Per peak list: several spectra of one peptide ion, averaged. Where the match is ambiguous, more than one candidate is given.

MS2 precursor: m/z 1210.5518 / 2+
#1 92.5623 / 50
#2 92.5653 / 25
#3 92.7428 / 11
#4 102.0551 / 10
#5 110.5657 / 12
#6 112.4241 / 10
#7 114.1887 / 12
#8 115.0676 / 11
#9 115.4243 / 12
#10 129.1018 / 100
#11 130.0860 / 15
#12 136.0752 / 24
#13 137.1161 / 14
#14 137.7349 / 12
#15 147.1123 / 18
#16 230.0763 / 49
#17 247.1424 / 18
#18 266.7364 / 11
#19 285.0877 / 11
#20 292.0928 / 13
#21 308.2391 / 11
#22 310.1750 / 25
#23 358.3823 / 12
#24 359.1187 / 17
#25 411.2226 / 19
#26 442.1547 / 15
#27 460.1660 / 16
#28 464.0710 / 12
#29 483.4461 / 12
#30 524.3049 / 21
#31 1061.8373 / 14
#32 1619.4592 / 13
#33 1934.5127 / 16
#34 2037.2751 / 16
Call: N(+0.98)NETTSCKYDYDGYKILTYK (45%) or NN(+0.98)ETTSCKYDYDGYKILTYK (45%)
The fragments leave the site open.
Protein: Metal-binding protein ZinT (zinT, P76344)
Position in protein: 120-139
Peak assignments (first sequence):
147.1123	y1 +K
310.1750	y2 +Y
411.2226	y3 +T
524.3049	y4 +L
230.0763	b2 +N(+0.98)N
359.1187	b3 +E
460.1660	b4 +T
129.1018	y1-18
130.0860	y1-17
442.1547	b4-18
292.0928	internal TSC
102.0551	imm E
136.0752	imm Y

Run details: Derived from Escherichia coli. Precursors were fragmented using HCD.